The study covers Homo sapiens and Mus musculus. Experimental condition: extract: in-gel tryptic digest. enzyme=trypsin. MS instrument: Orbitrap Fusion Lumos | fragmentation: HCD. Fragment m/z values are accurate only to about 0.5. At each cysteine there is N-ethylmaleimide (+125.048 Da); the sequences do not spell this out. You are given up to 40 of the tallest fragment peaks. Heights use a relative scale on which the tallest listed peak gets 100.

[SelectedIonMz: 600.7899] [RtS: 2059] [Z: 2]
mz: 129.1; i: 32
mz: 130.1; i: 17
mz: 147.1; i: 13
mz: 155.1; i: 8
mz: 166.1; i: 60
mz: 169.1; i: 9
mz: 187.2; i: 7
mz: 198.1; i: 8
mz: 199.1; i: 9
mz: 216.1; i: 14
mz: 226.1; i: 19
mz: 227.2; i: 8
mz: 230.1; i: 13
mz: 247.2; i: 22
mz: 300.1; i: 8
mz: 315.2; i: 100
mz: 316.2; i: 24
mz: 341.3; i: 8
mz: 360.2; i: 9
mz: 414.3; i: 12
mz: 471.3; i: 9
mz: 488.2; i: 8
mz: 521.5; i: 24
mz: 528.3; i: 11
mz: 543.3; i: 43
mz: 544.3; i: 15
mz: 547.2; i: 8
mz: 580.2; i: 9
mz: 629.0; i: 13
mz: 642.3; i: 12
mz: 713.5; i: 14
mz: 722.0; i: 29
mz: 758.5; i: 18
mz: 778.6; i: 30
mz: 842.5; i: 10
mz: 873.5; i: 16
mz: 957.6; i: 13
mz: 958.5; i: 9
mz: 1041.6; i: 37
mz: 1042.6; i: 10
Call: (ac)-NSDEADLVPAK, likely, 65%
Neutral mass: 1199.565 Da
Fragment assignments: 129.1 -> a1+ or y1-H2O+ | 147.1 -> y1+ | 216.1 -> a2+ | 226.1 -> b2-H2O+ | 315.2 -> y3+ | 341.3 -> b3-H2O+ | 414.3 -> y4+ | 488.2 -> b4+ | 642.3 -> y6+ | 713.5 -> y7+ | 842.5 -> y8+ | 957.6 -> y9+ | 958.5 -> y9+ 13C